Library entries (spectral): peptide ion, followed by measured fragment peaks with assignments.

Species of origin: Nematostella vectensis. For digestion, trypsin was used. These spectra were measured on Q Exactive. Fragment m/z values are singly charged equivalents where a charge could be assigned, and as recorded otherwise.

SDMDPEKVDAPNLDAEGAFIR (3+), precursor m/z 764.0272
[159.08 0.027]
[159.09 0.315]
[170.10 0.027]
[172.07 0.020]
[175.12 0.173] = y1
[181.10 0.029]
[199.11 0.069]
[203.07 0.079] = b2
[212.10 0.111]
[216.11 0.019]
[227.10 0.082]
[229.09 0.033]
[235.11 0.292]
[242.13 0.031]
[247.07 0.031]
[248.16 0.025]
[260.14 0.027]
[263.10 0.119]
[269.11 0.027]
[271.11 0.026]
[285.16 0.085]
[288.13 0.146]
[310.18 0.061]
[341.18 0.020]
[355.20 0.058]
[378.13 0.183]
[379.20 0.027]
[384.17 0.024]
[412.22 0.022]
[435.27 0.032] = y3
[438.23 0.025]
[440.21 0.063]
[442.17 0.026]
[449.13 0.070] = b4
[459.20 0.032]
[483.24 0.020]
[506.31 0.031] = y4
[516.24 0.020]
[527.26 0.052]
[538.24 0.020]
[544.29 0.057]
[555.26 0.069]
[563.33 0.290] = y5
[569.30 0.027]
[572.27 0.054]
[585.30 0.068]
[626.84 0.026]
[627.31 0.024]
[640.33 0.186]
[644.34 0.936]
[674.35 0.023]
[686.32 0.019]
[692.37 0.177] = y6
[702.33 0.028]
[731.32 0.146]
[746.35 0.023]
[748.36 0.031]
[755.37 0.019]
[757.38 0.358]
[770.45 0.019]
[807.40 0.571]
[809.39 0.024]
[815.38 0.019]
[833.41 0.022]
[851.42 0.032]
[863.40 0.119]
[865.39 0.044]
[878.44 0.427] = y8
[886.41 0.024]
[894.38 0.205]
[954.47 1.000]
[954.65 0.029]
[969.45 0.020]
[974.42 0.022]
[983.48 0.349]
[991.50 0.102]
[1016.49 0.056]
[1017.42 0.024] = b9
[1062.46 0.020]
[1067.54 0.122]
[1074.47 0.079]
[1078.49 0.185]
[1080.51 0.032]
[1088.45 0.253] = b10
[1097.52 0.158]
[1105.55 0.109] = y10
[1124.58 0.338]
[1149.52 0.061]
[1150.54 0.031]
[1168.56 0.028]
[1202.61 0.122] = y11
[1202.62 0.031]
[1221.60 0.024]
[1238.62 0.492]
[1264.55 0.139]
[1299.57 0.028]
[1339.67 0.068]
[1340.67 0.074]
[1527.79 0.388]
[1841.93 0.169] = y17
Estimated confidence: highly likely
Runners-up: SDMDPEKVDAPNLADEGAFIR - less likely

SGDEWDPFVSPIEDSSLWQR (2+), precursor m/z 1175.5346
[175.12 0.056] = y1
[217.13 0.027] = int. PF-CO
[245.08 0.071] = int. DE
[245.13 0.067] = int. PF
[253.75 0.020]
[260.09 0.086] = b3
[265.75 0.013]
[270.55 0.014]
[298.12 0.016]
[303.18 0.028] = y2
[327.17 0.028]
[335.14 0.016]
[344.19 0.029] = int. PFV
[360.15 0.061] = int. DPF
[371.12 0.031] = b4-H2O
[389.13 0.093] = b4
[413.15 0.020]
[431.16 0.024] = int. DEW
[431.23 0.057] = int. PFVS
[434.34 0.014]
[459.23 0.025] = int. DPFV
[489.25 0.065] = y3
[504.15 0.017]
[530.19 0.015]
[546.26 0.021]
[547.21 0.033] = a5
[557.20 0.017] = b5-H2O
[575.21 0.064] = b5
[576.22 0.072]
[618.34 0.022]
[619.26 0.017]
[672.22 0.067] = b6-H2O
[690.23 0.193] = b6
[735.23 0.016]
[776.41 0.140] = y6
[829.41 0.017]
[830.31 0.015]
[831.93 0.018]
[891.42 0.067] = y7
[892.44 0.019]
[906.50 0.018]
[914.50 0.015]
[934.36 0.100] = b8
[952.76 0.015]
[1008.50 0.018]
[1020.46 0.062]
[1033.43 0.162] = b9
[1055.54 0.017]
[1120.46 0.031] = b10
[1133.60 0.035]
[1159.59 0.022]
[1213.63 0.020]
[1230.61 0.616] = y10
[1239.07 0.019]
[1277.69 0.081]
[1301.61 0.018]
[1317.64 1.000] = y11
[1416.71 0.207] = y12
[1427.76 0.020]
[1451.73 0.021]
[1564.78 0.026]
[1660.83 0.842] = y14
[1662.81 0.147]
[1775.87 0.077] = y15
Estimated confidence: almost certain

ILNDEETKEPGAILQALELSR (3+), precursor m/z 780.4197
[171.11 0.095]
[173.13 0.083] = int. LS-CO
[175.09 0.374]
[175.12 0.191] = y1
[183.11 0.057] = int. LS-H2O
[183.15 0.105]
[185.13 0.090] = int. AI
[185.17 0.069]
[187.09 0.093]
[197.13 0.075]
[199.18 0.508] = a2
[201.12 0.147] = int. LS
[211.14 0.073]
[215.14 0.069]
[216.10 0.057]
[226.12 0.132] = int. PGA
[227.18 0.267] = b2
[228.13 0.089] = int. LN
[229.12 0.094]
[233.16 0.081]
[242.15 0.124] = int. LQ
[268.11 0.067]
[284.20 0.177]
[285.13 0.430]
[306.16 0.298]
[311.21 0.088]
[322.19 0.223]
[334.16 0.258]
[339.20 0.101] = int. PGAI
[359.12 0.064] = int. NDE
[375.24 0.152] = y3
[398.22 0.271]
[399.73 0.110] = y7-H2O++
[423.20 0.074]
[463.20 0.065]
[485.25 0.090]
[504.28 0.271] = y4
[617.37 0.443] = y5
[628.33 0.073]
[633.36 0.070]
[649.31 0.114] = b12++
[658.39 0.101]
[688.40 0.850] = y6
[798.45 0.092] = y7-H2O
[799.44 0.131] = y7-NH3
[800.43 0.074]
[815.38 0.065] = b7
[816.46 1.000] = y7
[846.35 0.160]
[853.40 0.059]
[860.45 0.071]
[864.93 0.062]
[867.39 0.090]
[885.75 0.093]
[901.50 0.108]
[928.76 0.082]
[929.55 0.653] = y8
[931.54 0.061]
[959.44 0.060]
[962.51 0.109]
[970.96 0.070]
[1014.58 0.056]
[1029.04 0.067]
[1032.49 0.345]
[1042.64 0.134] = y9
[1054.50 0.062] = b9-H2O
[1055.49 0.057] = b9-NH3
[1056.50 0.074]
[1064.51 0.077]
[1071.45 0.088]
[1072.51 0.255] = b9
[1075.57 0.289]
[1077.54 0.090]
[1162.60 0.184]
[1169.56 0.364] = b10
[1184.55 0.131]
[1185.57 0.084]
[1214.62 0.080]
[1242.64 0.081]
[1267.74 0.599] = y12
[1269.73 0.074]
[1275.69 0.252]
[1279.60 0.064] = b12-H2O
[1297.63 0.332] = b12
[1332.63 0.063]
[1396.78 0.056] = y13
[1410.71 0.156] = b13
[1411.73 0.074]
[1542.81 0.095]
[1559.85 0.631]
[1688.79 0.472]
[1803.81 0.184]
[1944.00 0.469]
[1973.92 0.268]
[2096.04 0.115] = y19-NH3
[2113.07 0.520] = y19
[2227.18 0.273]
[2442.08 0.103]
[2555.18 0.147]
[2655.25 0.131]
Estimated confidence: almost certain